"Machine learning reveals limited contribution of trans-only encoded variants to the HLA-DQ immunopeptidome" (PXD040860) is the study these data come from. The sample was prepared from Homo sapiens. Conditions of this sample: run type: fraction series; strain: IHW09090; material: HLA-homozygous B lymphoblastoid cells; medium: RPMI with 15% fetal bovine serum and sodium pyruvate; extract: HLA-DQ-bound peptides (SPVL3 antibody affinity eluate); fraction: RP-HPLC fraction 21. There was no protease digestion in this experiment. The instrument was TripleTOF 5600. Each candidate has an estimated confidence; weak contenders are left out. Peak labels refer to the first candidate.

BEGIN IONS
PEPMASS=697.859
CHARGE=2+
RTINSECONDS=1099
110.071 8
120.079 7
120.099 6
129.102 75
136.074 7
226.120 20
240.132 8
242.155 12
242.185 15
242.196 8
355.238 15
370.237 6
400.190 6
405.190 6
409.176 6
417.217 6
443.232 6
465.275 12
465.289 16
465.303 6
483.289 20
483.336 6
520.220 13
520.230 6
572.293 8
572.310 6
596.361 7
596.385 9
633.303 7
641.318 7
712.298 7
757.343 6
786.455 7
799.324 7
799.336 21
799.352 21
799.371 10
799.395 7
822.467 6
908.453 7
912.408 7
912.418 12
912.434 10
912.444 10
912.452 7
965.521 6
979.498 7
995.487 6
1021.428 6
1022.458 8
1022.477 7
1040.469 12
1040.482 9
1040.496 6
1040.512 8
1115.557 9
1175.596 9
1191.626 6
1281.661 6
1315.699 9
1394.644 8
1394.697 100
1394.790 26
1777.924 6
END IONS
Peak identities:
  712.298 y7
  799.336 y8 +S
  912.418 y9 +I
  1040.482 y10 +Q
  1281.661 y12 +LK
  355.238 b3 +[Acetyl]-ALK
  483.289 b4 +Q
  596.385 b5 +I
  1022.477 y10-H2O
  465.275 b4-H2O
  1394.697 parent
  120.079 immonium F
Possible sequences:
1) [Acetyl]-ALKQISSNKCFGG, probable, 90%
PTMs: acetylation on the N-terminus | Molecular formula: C60H99N17O19S | Calculated mass: 1393.7024 Da | Explained intensity: 31% | Bonds covered: 5 of 12 | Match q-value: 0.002 | Source protein: S-formylglutathione hydrolase (ESD, P10768) | Neutral mass: 1393.703 Da | Order not fixed by the main ion series: L2-K3, S7-G13